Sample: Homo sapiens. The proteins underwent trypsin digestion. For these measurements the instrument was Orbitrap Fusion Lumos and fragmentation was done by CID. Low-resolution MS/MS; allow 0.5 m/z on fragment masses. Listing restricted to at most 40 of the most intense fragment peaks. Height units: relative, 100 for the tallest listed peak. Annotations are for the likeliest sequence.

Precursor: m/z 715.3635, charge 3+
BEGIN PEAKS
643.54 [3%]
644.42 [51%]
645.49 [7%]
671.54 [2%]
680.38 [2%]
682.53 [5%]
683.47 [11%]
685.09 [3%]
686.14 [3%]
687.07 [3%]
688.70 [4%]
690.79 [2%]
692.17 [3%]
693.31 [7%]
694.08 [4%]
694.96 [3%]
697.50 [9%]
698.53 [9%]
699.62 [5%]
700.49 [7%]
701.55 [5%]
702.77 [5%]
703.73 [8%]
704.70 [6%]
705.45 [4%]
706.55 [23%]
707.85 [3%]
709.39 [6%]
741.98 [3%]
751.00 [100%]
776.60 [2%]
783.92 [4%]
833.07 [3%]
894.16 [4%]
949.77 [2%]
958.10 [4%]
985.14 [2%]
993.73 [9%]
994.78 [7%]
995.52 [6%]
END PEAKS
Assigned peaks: 644.42: y4, 680.38: b4, 993.73: b9, 751.00: b16^2, 645.49: y4 iso1, 994.78: b9 iso1
Peptide call: [TMT6plex]-SYLSGGAGAAGGGGADPGNK[TMT6plex], carrying a sodium ion in place of a proton (+21.982 Da) at an undetermined site, probability 0.40